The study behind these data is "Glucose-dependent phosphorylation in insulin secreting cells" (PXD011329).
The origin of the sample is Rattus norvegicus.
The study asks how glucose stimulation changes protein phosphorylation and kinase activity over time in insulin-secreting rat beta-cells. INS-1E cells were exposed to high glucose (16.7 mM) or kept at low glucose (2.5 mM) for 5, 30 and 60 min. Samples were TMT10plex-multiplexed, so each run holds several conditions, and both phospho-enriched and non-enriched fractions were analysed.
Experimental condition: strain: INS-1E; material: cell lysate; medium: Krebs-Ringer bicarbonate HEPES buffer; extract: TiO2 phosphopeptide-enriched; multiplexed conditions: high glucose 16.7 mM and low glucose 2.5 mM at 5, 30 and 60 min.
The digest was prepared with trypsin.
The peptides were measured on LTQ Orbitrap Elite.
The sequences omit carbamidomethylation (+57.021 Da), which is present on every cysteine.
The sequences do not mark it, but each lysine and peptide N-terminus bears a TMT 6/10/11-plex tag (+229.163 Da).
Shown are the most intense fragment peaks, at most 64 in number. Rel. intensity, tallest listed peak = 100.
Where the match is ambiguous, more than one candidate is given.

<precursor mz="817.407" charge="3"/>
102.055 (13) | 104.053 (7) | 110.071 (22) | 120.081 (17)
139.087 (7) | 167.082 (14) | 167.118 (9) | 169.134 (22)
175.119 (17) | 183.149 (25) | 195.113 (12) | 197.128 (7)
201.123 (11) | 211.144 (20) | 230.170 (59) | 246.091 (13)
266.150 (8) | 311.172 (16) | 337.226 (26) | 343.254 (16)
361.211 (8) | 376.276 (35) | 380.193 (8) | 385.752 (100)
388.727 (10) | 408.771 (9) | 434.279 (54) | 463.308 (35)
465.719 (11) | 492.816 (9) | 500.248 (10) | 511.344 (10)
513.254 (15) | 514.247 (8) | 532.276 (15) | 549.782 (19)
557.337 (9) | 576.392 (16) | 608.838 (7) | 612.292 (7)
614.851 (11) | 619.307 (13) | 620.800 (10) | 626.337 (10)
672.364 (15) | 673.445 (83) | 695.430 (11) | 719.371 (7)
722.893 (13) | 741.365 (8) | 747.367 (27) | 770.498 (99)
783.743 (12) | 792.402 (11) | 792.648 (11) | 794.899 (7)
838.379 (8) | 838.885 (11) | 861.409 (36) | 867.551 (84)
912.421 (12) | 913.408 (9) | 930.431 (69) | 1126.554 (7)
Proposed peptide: MGNSQNS[Phospho]PVNMNPPPLSK
Estimated confidence: very strong, 99%
Lower-ranked matches: nothing close
Explained intensity: 69%; Cleavages seen: 11 of 17; Organism: Rattus norvegicus; Neutral mass: 2449.199 Da; Order not fixed by the main ion series: G2-N3, S7-N12
Interpreted peaks:
102.055 (13) = unassigned | 104.053 (7) = imm(M) | 110.071 (22) = unassigned | 120.081 (17) = unassigned
139.087 (7) = unassigned | 167.082 (14) = unassigned | 167.118 (9) = internal PP-CO | 169.134 (22) = internal PV-CO
175.119 (17) = unassigned | 183.149 (25) = internal PL-CO | 195.113 (12) = internal PP | 197.128 (7) = internal PV
201.123 (11) = internal LS | 211.144 (20) = internal PL | 230.170 (59) = tag ion | 246.091 (13) = internal NM
266.150 (8) = unassigned | 311.172 (16) = internal PVN | 337.226 (26) = y4(2+) | 343.254 (16) = unassigned
361.211 (8) = b1 | 376.276 (35) = y1 | 380.193 (8) = unassigned | 385.752 (100) = y5(2+)
388.727 (10) = unassigned | 408.771 (9) = unassigned | 434.279 (54) = y6(2+) | 463.308 (35) = y2
465.719 (11) = unassigned | 492.816 (9) = unassigned | 500.248 (10) = unassigned | 511.344 (10) = unassigned
513.254 (15) = unassigned | 514.247 (8) = unassigned | 532.276 (15) = b3 | 549.782 (19) = unassigned
557.337 (9) = unassigned | 576.392 (16) = y3 | 608.838 (7) = unassigned | 612.292 (7) = unassigned
614.851 (11) = unassigned | 619.307 (13) = b4 | 620.800 (10) = unassigned | 626.337 (10) = unassigned
672.364 (15) = unassigned | 673.445 (83) = y4 | 695.430 (11) = unassigned | 719.371 (7) = a5
722.893 (13) = unassigned | 741.365 (8) = unassigned | 747.367 (27) = b5 | 770.498 (99) = y5
783.743 (12) = unassigned | 792.402 (11) = unassigned | 792.648 (11) = unassigned | 794.899 (7) = unassigned
838.379 (8) = unassigned | 838.885 (11) = unassigned | 861.409 (36) = b6 | 867.551 (84) = y6
912.421 (12) = unassigned | 913.408 (9) = unassigned | 930.431 (69) = b7-H3PO4 | 1126.554 (7) = b9-H3PO4